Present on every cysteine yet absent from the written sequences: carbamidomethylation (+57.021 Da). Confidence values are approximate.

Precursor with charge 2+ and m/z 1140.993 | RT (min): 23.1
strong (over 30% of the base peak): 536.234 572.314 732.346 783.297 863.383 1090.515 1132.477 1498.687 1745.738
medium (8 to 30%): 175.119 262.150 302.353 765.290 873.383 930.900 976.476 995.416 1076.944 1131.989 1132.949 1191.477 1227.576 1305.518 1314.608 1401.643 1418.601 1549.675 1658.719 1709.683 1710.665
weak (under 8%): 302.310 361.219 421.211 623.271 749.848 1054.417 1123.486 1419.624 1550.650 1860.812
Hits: {"KYEDSCPSSHNIMCPNVSR": "99%"}
PTMs: only the fixed ones | Chemical formula: C92H145N29O33S3 | Theoretical neutral mass: 2279.9722 Da | Matched intensity: 90% | Backbone bonds with an ion: 17 of 18 | Protein match: Eukaryotic translation initiation factor 5A (QR46_3766, A0A132NQC6) | Species: Giardia duodenalis
Interpreted peaks: y(1) at 175.119; y(2) at 262.150; y(3) at 361.219; b(3) at 421.211; b(4) at 536.234; y(5) at 572.314; b(5) at 623.271; y(6) at 732.346; y(13)++ at 749.848; b(6)-H2O at 765.290; b(6) at 783.297; y(7) at 863.383; y(15)++ at 873.383; y(16)++ at 930.900; y(8) at 976.476; y(17)++ at 995.416; b(9) at 1054.417; y(18)++ at 1076.944; y(9) at 1090.515; precursor-H2O++ at 1131.989; precursor-NH3++ at 1132.477; b(10) at 1191.477; y(10) at 1227.576; b(11) at 1305.518; y(11) at 1314.608; y(12) at 1401.643; b(12) at 1418.601; y(13) at 1498.687; y(14) at 1658.719; b(14) at 1709.683; y(15) at 1745.738; y(16) at 1860.812

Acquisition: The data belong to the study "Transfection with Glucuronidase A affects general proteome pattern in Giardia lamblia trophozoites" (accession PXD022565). Derived from Giardia duodenalis assemblage B. Conditions of this sample: strain: WBC6; material: trophozoites; genotype: wild type (untransfected); medium: modified TYI-S-33. Peptides were produced with trypsin as the protease. Instrument: Q Exactive HF (fragmentation by HCD).